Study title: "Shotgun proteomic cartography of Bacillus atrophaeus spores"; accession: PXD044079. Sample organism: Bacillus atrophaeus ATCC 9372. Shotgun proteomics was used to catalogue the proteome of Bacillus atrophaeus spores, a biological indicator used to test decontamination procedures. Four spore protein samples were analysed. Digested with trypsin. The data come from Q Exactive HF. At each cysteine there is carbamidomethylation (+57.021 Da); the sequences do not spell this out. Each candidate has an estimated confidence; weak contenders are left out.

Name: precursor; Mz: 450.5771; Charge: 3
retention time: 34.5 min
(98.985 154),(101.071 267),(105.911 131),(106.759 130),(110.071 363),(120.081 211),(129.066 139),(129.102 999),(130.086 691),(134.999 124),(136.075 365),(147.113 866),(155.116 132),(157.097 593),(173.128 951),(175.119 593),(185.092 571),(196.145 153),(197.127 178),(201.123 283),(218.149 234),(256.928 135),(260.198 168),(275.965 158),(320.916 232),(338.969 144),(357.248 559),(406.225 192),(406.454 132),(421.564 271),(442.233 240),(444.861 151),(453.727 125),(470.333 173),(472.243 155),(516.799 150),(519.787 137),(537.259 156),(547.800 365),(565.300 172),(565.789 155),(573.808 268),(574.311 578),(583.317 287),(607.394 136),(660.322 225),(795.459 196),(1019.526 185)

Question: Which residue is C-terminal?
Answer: K (lysine).

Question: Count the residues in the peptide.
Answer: 14 amino acid residues.

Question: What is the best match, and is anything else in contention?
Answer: SPAGGGQSTHLPLK
ID confidence: 0.99

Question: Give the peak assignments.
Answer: 101.071 immonium Q, 110.071 immonium H, 129.066 int(AG), 129.102 y1-H2O, 130.086 y1-NH3, 147.113 y1, 157.097 a2, 185.092 b2, 260.198 y2, 357.248 y3, 421.564 y13^3, 470.333 y4, 537.259 b12-NH3^2, 547.800 y11^2, 574.311 y12-H2O^2, 583.317 y12^2, 607.394 y5, 795.459 y7